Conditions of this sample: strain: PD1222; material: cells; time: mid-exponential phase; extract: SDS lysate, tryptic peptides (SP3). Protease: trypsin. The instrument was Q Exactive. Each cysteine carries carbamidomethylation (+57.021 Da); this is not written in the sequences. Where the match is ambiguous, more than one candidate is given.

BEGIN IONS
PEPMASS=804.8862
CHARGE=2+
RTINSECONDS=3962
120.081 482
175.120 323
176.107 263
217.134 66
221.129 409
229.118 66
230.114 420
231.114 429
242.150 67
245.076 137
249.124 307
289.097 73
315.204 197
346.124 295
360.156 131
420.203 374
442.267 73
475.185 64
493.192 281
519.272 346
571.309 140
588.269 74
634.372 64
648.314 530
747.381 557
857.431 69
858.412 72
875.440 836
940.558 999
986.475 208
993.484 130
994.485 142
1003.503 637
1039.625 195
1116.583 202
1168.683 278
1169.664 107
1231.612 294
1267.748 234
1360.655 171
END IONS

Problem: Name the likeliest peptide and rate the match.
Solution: FTEDLQQVEVNMR
Conf.: firm, 99%
Next best: none close

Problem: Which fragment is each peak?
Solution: 875.44 -> y(7), 1003.50 -> y(8), 747.38 -> y(6), 648.31 -> y(5), 120.08 -> imm F, 231.11 -> b(2)-H2O, 221.13 -> a(2), 420.20 -> y(3), 519.27 -> y(4), 175.12 -> y(1), 249.12 -> b(2), 346.12 -> internal TED, 1231.61 -> y(10), 493.19 -> b(4), 986.48 -> y(8)-NH3, 1116.58 -> y(9), 1360.66 -> y(11), 245.08 -> internal ED, 360.16 -> b(3)-H2O, 588.27 -> b(5)-H2O, 858.41 -> y(7)-NH3, 857.43 -> y(7)-H2O, 242.15 -> internal LQ, 229.12 -> internal DL, 475.19 -> b(4)-H2O

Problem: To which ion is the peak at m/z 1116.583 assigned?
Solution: It is y(9) at m/z 1116.583: the last 9 residues (LQQVEVNMR), charge 1+.